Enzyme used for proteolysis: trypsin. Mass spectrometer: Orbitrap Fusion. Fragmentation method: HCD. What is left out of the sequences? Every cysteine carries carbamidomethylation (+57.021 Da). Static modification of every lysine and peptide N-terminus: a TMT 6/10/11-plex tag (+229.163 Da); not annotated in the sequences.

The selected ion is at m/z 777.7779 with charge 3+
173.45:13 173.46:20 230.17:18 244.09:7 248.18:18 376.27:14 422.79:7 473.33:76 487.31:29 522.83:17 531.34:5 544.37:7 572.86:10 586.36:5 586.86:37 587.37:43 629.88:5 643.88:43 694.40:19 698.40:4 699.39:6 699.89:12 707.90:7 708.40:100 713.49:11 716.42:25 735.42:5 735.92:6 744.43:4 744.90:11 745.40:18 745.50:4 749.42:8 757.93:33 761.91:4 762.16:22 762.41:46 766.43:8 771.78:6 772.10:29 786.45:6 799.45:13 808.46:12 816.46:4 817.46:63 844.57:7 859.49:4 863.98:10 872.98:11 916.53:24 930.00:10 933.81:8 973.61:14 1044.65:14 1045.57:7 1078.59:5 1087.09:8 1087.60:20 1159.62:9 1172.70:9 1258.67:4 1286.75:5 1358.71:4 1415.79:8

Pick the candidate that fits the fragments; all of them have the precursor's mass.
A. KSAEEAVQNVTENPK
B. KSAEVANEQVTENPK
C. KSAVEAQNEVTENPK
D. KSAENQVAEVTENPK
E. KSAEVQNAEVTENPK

Option: C; peptide: KSAVEAQNEVTENPK.

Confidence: almost certain, 99%
Ion assignments: 376.27 is y1 | 473.33 is y2 | 587.37 is y3 | 716.42 is y4 | 817.46 is y5 | 916.53 is y6 | 1045.57 is y7 | 1159.62 is y8 | 1358.71 is y10 | 745.50 is b3 | 844.57 is b4 | 422.79 is b4^2 | 973.61 is b5 | 487.31 is b5^2 | 1044.65 is b6 | 522.83 is b6^2 | 1172.70 is b7 | 586.86 is b7^2 | 1286.75 is b8 | 643.88 is b8^2 | 1415.79 is b9 | 708.40 is b9^2 | 757.93 is b10^2 | 808.46 is b11^2 | 872.98 is b12^2 | 930.00 is b13^2 | 698.40 is y4-18 | 699.39 is y4-17 | 799.45 is y5-18 | 699.89 is b9-17^2 | 749.42 is b10-17^2 | 863.98 is b12-18^2 | 771.78 is precursor-18^3 | 772.10 is precursor-17^3 | 244.09 is int. NE | 230.17 is whole tag